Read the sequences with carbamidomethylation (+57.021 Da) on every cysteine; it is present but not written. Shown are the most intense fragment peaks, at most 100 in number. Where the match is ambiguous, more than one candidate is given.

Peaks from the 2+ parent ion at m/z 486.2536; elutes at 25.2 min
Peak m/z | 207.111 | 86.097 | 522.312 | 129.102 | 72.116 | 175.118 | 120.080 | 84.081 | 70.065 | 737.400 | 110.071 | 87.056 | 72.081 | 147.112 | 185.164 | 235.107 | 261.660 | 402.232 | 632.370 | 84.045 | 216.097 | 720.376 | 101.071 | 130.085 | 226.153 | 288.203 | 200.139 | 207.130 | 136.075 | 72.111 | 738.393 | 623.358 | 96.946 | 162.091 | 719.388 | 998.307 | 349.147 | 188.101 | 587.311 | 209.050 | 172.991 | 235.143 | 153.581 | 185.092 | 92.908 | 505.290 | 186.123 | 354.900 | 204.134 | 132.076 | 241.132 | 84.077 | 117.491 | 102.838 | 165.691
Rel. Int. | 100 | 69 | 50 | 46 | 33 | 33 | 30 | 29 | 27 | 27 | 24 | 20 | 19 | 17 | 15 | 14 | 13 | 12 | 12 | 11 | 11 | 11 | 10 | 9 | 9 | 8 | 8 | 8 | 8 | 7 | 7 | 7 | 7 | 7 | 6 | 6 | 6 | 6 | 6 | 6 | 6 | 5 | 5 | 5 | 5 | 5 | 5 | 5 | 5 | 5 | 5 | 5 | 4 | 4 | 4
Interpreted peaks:
y1 +R	175.118
y2 +L	288.203
y4 +PH	522.312
y4 2+	261.660
y5 +T	623.358
y6 +N	737.400
b2 +SF	235.107
b3 +N	349.147
y4-NH3	505.290
y6-H2O	719.388
y6-NH3	720.376
a2	207.111
NT-CO internal	188.101
NT internal	216.097
imm P	70.065
imm L/I	86.097
imm N	87.056
imm H	110.071
imm F	120.080
Best match: SFNTPHLR (very high)
Modified residues: none
Mass error: -6.0 ppm
Cleavages seen: 5 of 7
Measured neutral mass: 970.493 Da

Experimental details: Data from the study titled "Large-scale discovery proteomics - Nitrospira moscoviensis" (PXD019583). Sample from Nitrospira moscoviensis. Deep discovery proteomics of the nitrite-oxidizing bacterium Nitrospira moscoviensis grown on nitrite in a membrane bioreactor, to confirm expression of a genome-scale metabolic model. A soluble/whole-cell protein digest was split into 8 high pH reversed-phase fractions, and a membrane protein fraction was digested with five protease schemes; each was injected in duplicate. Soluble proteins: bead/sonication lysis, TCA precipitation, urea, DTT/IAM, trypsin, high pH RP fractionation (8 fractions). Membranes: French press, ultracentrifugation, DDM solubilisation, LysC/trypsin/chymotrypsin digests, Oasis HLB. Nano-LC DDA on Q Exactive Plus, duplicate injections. The sample: run type: fraction series; strain: M-1; genome: NZ_CP011801.1; material: cells; medium: NOB mineral salts medium with nitrite; setting: membrane bioreactor, steady state; extract: soluble protein fraction, high pH reversed-phase fractionated; fraction: high pH fraction 4. Digested with trypsin.